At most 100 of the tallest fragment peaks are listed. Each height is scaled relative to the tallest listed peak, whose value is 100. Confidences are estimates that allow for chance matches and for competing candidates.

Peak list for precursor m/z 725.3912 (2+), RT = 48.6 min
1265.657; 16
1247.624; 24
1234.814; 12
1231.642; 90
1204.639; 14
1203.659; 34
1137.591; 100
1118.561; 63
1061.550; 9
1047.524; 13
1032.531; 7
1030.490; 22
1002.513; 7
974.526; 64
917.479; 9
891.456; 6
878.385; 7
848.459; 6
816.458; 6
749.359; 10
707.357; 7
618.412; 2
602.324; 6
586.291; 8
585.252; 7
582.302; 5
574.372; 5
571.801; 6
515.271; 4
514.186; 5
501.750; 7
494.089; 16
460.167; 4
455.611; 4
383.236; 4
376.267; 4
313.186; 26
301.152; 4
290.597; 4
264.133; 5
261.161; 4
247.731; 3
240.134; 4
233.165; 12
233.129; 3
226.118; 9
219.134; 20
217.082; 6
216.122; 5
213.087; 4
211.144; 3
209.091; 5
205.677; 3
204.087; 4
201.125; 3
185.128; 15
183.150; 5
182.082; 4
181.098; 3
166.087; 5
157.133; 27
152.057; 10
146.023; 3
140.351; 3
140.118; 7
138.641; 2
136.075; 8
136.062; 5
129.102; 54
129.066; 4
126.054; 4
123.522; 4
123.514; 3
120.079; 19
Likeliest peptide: AIQYGTGRVDGILS [very high, 99%]
Modifications: none
Elemental formula: C63H104N18O21
Mass error: +3.8 ppm
Backbone bonds with an ion: 6 of 13
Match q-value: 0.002
Protein's organism: Homo sapiens
Measured neutral mass: 1448.768 Da
Fragment matches: y11 at 1137.591 | b12 at 1231.642 | y10 at 974.526 | b11 at 1118.561 | a2 at 157.133 | b3 at 313.186 | y2 at 219.134 | y12 at 1265.657 | b2 at 185.128 | Imm-Y at 136.075 | y8 at 816.458 | y2-H2O at 201.125

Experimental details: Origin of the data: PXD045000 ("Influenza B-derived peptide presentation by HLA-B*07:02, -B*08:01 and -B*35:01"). Origin (species): Homo sapiens. Sample details: strain: C1R.B*35:01; material: B-lymphoblastoid cells; genotype: transfected with HLA-B*35:01; treatment: uninfected; extract: HLA class I peptides immunopurified with W6/32 antibody; fraction: pool 8. Note that the peptides were measured with no protease digestion. Measurements were performed with Q Exactive as the instrument.